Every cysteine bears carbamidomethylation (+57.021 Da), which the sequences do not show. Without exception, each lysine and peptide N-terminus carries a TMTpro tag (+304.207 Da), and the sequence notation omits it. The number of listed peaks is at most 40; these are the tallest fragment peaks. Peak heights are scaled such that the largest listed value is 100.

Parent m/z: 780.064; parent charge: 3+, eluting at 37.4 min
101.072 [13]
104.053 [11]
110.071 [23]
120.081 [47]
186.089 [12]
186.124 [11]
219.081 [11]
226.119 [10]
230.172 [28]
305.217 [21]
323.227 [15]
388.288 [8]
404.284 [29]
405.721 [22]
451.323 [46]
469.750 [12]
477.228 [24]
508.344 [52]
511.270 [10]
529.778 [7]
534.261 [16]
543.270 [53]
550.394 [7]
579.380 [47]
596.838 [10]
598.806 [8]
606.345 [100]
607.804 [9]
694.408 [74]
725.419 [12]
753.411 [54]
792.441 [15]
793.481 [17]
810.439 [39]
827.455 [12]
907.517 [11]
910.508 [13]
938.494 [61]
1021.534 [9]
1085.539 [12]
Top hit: VSDFGQM(ox)ASGMNVDAGK (98%)
Mods: oxidation on M7 | Molecular formula: C86[13C]14H162N22[15N]4O33S2 | Intensity explained: 70% | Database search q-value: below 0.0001 | Protein match: Microtubule-associated protein 2 (Map2, P20357) | Residues: 1056-1072 | Species: Mus musculus | Precursor neutral mass: 2337.170 Da
Peaks accounted for: 451.323 -> y1; 508.344 -> y2; 579.380 -> y3; 694.408 -> y4; 793.481 -> y5; 907.517 -> y6; 404.284 -> b1; 606.345 -> b3; 753.411 -> b4; 810.439 -> b5; 938.494 -> b6; 1085.539 -> b7; 1021.534 -> y7-NH3; 511.270 -> y7-NH3(2+); 725.419 -> a4; 186.089 -> int. GQ; 219.081 -> int. M(ox)A; 101.072 -> imm Q; 104.053 -> imm M; 120.081 -> imm F; 305.217 -> whole tag

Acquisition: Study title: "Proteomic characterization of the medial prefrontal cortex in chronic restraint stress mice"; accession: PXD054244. The sample was prepared from Mus musculus. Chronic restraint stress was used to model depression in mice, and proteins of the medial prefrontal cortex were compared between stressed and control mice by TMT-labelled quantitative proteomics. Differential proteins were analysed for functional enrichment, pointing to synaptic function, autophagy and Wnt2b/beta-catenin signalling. Protease for the digest: trypsin. The spectra were recorded on Orbitrap Fusion Lumos.